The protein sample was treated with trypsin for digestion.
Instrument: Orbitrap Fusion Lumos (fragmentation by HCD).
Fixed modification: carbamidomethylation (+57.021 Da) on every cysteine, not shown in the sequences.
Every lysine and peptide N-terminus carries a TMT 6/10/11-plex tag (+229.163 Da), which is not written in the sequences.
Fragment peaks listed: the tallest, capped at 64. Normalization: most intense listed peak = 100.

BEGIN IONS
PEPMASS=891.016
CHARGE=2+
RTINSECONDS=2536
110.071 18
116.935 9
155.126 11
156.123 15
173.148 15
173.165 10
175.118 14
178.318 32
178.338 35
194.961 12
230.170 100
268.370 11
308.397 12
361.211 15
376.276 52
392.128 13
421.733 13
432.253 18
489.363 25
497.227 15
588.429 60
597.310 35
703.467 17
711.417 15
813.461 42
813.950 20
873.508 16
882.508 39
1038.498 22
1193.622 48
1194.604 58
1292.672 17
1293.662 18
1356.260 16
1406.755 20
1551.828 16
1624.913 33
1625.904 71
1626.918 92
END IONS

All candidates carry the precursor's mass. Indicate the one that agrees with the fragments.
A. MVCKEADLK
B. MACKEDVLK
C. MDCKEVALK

Chosen: B (MACKEDVLK).

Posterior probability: 0.99
Identified fragments:
  376.276 y1 +K
  489.363 y2 +L
  588.429 y3 +V
  703.467 y4 +D
  361.211 b1 +M
  432.253 b2 +A
  1193.622 b6
  597.310 b6++
  1292.672 b7 +V
  882.508 prec-NH3++
  230.170 tag ion